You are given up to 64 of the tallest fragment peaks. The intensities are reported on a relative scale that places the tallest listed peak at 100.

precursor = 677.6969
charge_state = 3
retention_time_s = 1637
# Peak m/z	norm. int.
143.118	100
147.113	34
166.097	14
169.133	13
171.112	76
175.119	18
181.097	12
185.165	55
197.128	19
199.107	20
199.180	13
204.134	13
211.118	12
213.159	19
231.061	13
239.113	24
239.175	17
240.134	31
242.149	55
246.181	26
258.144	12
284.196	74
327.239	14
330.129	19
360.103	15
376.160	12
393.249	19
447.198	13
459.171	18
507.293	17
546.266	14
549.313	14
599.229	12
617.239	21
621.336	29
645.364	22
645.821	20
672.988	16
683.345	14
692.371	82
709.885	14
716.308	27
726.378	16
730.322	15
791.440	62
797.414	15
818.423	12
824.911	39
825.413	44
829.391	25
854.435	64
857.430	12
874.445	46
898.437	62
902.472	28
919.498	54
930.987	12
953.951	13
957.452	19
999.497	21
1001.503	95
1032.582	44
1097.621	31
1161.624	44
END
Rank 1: GLIVDDEKEIQVANNFVK
Certainty: 99%
Elemental formula: C90H147N23O30
Calculated monoisotopic mass: 2030.0684 Da
Precursor error: +0.2 ppm
Taxon: Coprothermobacter proteolyticus
Measured neutral mass: 2030.069 Da
Order taken from the database: G1-L2
Peak identities: a2 143.118, y6 692.371, b2 171.112, b3 284.196, y7 791.440, IV-CO internal 185.165, IQ internal 242.149, y8 919.498, y15++ 874.445, y10 1161.624, y14++ M+1 825.413, y9 1032.582, y14++ 824.911, y1 147.113, EK-H2O internal 240.134, y5 621.336, y8-NH3 902.472, y2 246.181, y11++ 645.364, b9 999.497, IV internal 213.159, VDD internal 330.129, y3 393.249, y3++ 197.128, VDDE internal 459.171, y4 507.293, DDE internal 360.103, y12++ 709.885, DD internal 231.061, ANNF internal 447.198, EK internal 258.144, y16++ 930.987, NNF internal 376.160

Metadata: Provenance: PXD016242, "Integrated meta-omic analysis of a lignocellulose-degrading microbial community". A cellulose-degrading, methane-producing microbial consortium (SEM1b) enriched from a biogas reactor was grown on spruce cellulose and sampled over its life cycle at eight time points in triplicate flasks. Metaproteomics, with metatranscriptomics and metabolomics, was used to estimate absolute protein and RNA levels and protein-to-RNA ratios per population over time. Recorded for this sample: organism: SEM1b microbial consortium (Ruminiclostridium thermocellum, Coprothermobacter proteolyticus, Methanothermobacter thermautotrophicus and others); material: cells from culture; medium: spruce cellulose medium; time: 18 h. Protease for the digest: trypsin. For these measurements the instrument was Q Exactive and fragmentation was done by HCD.